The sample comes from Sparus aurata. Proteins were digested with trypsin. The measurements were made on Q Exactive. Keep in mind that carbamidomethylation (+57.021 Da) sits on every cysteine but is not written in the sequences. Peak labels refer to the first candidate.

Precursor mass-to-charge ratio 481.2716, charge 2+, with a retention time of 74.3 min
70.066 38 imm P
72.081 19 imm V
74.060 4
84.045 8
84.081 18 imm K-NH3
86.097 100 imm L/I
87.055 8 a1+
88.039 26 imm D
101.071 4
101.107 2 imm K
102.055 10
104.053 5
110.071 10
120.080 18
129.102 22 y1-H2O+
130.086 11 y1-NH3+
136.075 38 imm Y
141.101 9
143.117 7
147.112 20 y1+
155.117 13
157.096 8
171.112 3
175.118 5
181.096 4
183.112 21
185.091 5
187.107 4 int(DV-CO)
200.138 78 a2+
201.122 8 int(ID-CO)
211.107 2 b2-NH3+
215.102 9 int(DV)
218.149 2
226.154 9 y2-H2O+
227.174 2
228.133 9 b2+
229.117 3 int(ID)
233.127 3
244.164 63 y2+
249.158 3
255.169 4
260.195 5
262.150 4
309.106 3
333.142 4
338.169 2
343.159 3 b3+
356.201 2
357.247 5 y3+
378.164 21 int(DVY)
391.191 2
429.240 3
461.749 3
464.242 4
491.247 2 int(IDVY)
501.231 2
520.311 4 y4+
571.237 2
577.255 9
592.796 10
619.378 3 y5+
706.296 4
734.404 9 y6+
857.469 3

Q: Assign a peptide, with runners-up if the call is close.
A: NIDVYIPK
Posterior probability: 99%